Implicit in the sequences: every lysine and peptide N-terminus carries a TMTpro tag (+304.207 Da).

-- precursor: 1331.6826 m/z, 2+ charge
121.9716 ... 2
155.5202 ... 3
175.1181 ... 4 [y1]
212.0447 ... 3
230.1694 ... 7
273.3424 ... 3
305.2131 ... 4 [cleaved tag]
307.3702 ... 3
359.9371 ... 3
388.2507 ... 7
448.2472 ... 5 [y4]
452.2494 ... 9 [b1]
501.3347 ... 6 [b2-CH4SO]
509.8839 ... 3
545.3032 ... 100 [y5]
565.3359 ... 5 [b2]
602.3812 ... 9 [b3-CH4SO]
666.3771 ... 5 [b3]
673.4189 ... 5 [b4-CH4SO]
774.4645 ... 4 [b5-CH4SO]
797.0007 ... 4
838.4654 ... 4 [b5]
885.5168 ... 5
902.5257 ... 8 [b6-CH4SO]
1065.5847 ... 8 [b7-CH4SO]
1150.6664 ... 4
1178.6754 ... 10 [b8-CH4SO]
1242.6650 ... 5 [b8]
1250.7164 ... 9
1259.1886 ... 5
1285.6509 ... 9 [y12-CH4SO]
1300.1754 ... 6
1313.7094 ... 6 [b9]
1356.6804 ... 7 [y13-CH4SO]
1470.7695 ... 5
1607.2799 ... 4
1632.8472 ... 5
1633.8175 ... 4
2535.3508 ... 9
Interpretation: M(+15.99)LTATQYIAPLM(+15.99)ANFDPSVSR, probability 90%
Monoisotopic mass: 2661.3467 Da
Backbone bonds with an ion: 9 of 20
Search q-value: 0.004
Source protein: Plexin domain-containing protein 2 (Plxdc2, Q9DC11)
Protein's organism: Mus musculus
Neutral mass: 2661.351 Da

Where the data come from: The sample was taken from Mus musculus. Protein cleavage by trypsin. These spectra were measured on Orbitrap Fusion Lumos.